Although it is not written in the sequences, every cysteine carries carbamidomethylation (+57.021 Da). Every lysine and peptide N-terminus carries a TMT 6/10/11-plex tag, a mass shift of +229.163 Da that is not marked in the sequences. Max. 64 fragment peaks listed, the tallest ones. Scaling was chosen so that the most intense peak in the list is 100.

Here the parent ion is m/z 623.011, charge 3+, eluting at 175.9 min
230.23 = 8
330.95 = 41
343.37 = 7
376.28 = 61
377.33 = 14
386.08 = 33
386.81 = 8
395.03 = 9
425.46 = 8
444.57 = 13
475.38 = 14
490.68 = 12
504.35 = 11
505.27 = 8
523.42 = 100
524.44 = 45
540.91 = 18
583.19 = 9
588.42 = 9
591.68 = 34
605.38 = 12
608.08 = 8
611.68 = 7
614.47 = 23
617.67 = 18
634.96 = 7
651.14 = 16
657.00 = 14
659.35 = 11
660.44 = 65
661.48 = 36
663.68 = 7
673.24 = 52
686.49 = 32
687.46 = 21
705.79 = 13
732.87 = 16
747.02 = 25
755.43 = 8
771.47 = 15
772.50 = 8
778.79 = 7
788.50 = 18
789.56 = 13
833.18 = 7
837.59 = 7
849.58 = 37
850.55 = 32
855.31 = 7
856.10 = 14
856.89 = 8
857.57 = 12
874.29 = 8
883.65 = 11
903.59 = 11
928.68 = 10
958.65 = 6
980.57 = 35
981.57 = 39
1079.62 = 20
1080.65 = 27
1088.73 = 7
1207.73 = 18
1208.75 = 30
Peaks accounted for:
y1 376.28
y2 523.42
y3 660.44
y3(2+) 330.95
y4 788.50
y5(2+) 444.57
y7(2+) 591.68
y9(2+) 705.79
b4 686.49
b5 849.58
b5(2+) 425.46
b6 980.57
b6(2+) 490.68
b7 1079.62
b8 1207.73
b9(2+) 673.24
y4-NH3 771.47
y4(2+) or y7(3+) 395.03
y1 iso1 377.33
y2 iso1 524.44
y3 iso1 661.48
y4-NH3 iso1 772.50
Likeliest peptide: EVVEYMVQHFK 99%
Calculated monoisotopic mass: 1866.0115 Da | Explained intensity: 55% | Cleavages seen: 8 of 10 | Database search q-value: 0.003 | Protein's organism: Homo sapiens | Precursor neutral mass: 1866.011 Da

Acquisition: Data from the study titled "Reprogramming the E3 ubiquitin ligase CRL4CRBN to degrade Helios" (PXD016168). The sample was prepared from Homo sapiens. Sample details: run type: fraction series; strain: Jurkat; material: cells; health: T-cell acute lymphoblastic leukemia cell line; time: 4 hours; tmt channels: vehicle (DMSO) x3, ALV1 1 µM, ALV2 1 µM; fraction: 20. Enzyme used for proteolysis: trypsin. Data were collected with CID fragmentation on Orbitrap Fusion Lumos. Fragment tolerance: 0.5 m/z.